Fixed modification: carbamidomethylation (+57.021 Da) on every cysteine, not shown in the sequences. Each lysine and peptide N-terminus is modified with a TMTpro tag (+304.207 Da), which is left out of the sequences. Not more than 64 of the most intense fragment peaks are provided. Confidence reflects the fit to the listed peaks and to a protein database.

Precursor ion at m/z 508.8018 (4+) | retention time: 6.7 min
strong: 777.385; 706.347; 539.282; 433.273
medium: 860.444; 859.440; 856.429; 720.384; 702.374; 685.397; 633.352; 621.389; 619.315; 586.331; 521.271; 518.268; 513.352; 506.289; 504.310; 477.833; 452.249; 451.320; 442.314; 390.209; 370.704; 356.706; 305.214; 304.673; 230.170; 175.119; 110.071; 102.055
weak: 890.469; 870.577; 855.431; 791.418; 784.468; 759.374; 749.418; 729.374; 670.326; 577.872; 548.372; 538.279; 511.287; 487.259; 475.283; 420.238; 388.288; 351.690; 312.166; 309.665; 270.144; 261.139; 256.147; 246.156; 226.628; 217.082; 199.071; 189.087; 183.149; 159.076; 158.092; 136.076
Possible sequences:
#1 QAESASEAAKK - almost certain
Calculated monoisotopic mass: 2031.1782 Da; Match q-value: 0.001; Source protein: B-cell receptor-associated protein 31 (Bcap31, Q61335); Position in protein: 139-149; Taxon: Mus musculus; Residues whose order the peaks leave open: none
Labelled peaks: imm(E) = 102.06; tag ion = 305.21; b(1) = 433.27; y(2)++ = 442.31; y(1) = 451.32; y(3)++ = 477.83; b(2) = 504.31; y(4)++ = 513.35; y(5)++ = 577.87; y(6)++ = 621.39; b(3) = 633.35; b(4)-H2O = 702.37; b(4) = 720.38; b(5) = 791.42; b(6)-H2O = 860.44

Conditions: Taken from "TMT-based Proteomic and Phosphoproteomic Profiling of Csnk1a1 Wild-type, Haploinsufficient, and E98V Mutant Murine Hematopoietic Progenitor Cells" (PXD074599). The sample under study is from Mus musculus. Sample details: material: hematopoietic progenitor cells; extract: total proteome; mixed genotypes: Csnk1a1 wild type, heterozygous floxed, haploinsufficient, E98V mutant; fraction: 28. enzyme=trypsin. Precursors were fragmented using HCD; instrument: Orbitrap Exploris 480.